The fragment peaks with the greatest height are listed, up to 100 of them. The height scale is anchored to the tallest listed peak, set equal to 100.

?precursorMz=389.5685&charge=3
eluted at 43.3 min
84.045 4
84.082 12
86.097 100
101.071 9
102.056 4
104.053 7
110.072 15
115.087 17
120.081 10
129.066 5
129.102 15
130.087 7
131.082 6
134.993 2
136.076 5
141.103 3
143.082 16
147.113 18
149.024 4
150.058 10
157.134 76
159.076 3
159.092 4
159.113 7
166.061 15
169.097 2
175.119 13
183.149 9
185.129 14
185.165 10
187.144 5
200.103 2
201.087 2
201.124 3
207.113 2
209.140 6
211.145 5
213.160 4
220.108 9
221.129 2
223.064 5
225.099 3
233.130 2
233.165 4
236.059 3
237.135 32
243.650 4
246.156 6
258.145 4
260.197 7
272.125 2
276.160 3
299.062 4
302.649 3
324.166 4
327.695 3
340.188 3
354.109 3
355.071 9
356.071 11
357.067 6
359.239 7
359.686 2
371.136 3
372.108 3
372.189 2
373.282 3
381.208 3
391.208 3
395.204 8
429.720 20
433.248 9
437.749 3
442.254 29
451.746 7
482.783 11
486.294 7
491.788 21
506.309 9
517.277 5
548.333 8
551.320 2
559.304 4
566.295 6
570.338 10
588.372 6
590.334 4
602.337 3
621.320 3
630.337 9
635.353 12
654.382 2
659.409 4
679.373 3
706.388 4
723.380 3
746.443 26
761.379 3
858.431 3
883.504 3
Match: AIVHSAGGTLLK
Match probability: 0.99
Other contenders: nothing close
Mods: none; Elemental formula: C52H91N15O15; Calculated monoisotopic mass: 1165.6819 Da; Matched intensity: 56%; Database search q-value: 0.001; Source protein: Acetoacetyl-CoA synthetase (WBGene00095187, A0A2A6CU60); Location: 934-945
Annotated peaks: 147.113 y1+, 260.197 y2+, 373.282 y3+, 187.144 y3++, 588.372 y6+, 659.409 y7+, 746.443 y8+, 883.504 y9+, 442.254 y9++, 491.788 y10++, 548.333 y11++, 185.129 b2+, 129.102 y1-H2O+, 130.087 y1-NH3+, 433.248 y9-H2O++, 482.783 y10-H2O++, 157.134 a2+, 101.071 int. AG-CO, 129.066 int. AG, 131.082 int. SA-CO, 159.076 int. SA, 185.165 int. IV-CO, 209.140 int. VH-CO, 213.160 int. IV, 225.099 int. HS, 237.135 int. VH, 324.166 int. VHS, 395.204 int. VHSA, 84.082 Imm-K-NH3, 86.097 Imm-L/I, 110.072 Imm-H

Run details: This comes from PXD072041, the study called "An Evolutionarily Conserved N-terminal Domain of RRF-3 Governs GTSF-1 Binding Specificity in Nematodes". Species in the dataset: Caenorhabditis briggsae and Pristionchus pacificus. The study tests whether the nematode GTSF-1 binds the RNA-dependent RNA polymerase RRF-3, rather than PIWI, across nematode species, and maps the binding domain. Immunoprecipitation with mass spectrometry of GTSF-1 from gravid adult lysates of C. briggsae and P. pacificus was compared with rabbit IgG control pull-downs or gtsf-1 deletion animals, with 4 biological replicates. Sample details: material: whole animals (gravid adults); genotype: wild type; treatment: IgG control (rabbit IgG); time: adult; extract: immunoprecipitation. Protease used: trypsin. Acquisition details: instrument Q Exactive Plus, fragmentation HCD.